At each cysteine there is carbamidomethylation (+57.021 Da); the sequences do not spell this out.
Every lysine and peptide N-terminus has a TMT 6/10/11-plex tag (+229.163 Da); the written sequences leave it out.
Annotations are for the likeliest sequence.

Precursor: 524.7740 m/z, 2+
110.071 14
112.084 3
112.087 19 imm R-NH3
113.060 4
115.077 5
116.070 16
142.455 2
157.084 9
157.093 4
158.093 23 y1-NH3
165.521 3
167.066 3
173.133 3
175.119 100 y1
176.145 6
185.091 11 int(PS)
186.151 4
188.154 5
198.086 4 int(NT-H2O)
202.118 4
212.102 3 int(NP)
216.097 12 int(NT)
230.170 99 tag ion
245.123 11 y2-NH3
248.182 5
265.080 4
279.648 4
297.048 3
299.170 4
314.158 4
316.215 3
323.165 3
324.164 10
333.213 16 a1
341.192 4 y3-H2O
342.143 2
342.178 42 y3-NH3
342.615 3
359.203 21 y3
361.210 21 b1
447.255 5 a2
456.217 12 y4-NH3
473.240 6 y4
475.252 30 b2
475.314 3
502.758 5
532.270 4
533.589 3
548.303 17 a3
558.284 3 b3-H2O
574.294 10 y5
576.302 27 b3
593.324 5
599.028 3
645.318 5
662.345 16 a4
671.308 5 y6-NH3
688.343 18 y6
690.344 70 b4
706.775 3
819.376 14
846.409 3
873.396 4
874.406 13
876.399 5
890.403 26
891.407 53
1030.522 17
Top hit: MNTNPSR
Confidence in the match: very high
Other candidates: none
Elemental formula: C39[13C]4H74N13[15N]O14S
Precursor mass error: +0.0 ppm
Bonds covered: 5 of 6
Protein match: Large ribosomal subunit protein uL13 (RPL13A, P40429)
Observed mass: 1047.533 Da
Order not shown by the fragments: P5-S6

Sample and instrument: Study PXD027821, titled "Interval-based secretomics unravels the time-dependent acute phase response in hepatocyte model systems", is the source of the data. The sample derives from Homo sapiens. Conditions of this sample: material: secretome (cell culture supernatant). The digest was prepared with trypsin. Which instrument? Q Exactive.